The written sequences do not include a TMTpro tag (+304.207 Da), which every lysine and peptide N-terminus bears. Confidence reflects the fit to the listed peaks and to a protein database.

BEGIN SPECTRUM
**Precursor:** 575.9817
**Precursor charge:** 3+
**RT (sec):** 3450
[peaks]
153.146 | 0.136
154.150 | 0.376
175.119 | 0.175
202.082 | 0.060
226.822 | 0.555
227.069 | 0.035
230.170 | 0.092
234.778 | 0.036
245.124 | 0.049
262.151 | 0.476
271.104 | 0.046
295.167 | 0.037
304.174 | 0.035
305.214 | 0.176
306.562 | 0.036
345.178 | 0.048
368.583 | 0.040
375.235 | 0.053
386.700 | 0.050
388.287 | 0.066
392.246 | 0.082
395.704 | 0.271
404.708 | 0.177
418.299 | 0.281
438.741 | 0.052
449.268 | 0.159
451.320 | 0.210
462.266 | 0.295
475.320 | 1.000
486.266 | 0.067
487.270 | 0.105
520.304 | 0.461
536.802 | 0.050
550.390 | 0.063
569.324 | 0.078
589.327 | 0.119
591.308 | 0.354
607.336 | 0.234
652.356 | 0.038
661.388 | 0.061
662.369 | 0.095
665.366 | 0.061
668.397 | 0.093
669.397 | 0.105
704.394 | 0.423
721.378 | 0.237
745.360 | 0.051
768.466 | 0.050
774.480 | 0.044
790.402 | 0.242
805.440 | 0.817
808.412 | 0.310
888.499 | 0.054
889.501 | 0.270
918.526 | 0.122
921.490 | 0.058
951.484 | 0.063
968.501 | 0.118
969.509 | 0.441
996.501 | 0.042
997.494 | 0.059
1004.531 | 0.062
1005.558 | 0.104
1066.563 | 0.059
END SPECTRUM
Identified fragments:
ion	m/z
y(1) +R	175.12
y(3) +SL	375.24
y(4) +S	462.27
y(5) +E	591.31
y(6) +L	704.39
y(7) +T	805.44
y(8) +L	918.53
y(9) +S	1005.56
b(1) +S	392.25
b(2) +G	449.27
b(3) +A	520.30
b(4) +S	607.34
b(5) +N	721.38
b(6) +S	808.41
b(7) +L	921.49
b(4)-H2O	589.33
b(6)-H2O	790.40
b(8)-H2O	1004.53
internal-SN	202.08
intact tag	305.21
Peptide: SGASNSLTLESSLR
Certainty: strong
Molecular formula: C65[13C]7H125N19[15N]2O27
Calculated monoisotopic mass: 1724.9229 Da
Backbone bonds with an ion: 12 of 13
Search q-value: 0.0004
Precursor neutral mass: 1724.923 Da

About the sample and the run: Digestion of the proteins employed trypsin. Instrument for these spectra: Orbitrap Fusion Lumos.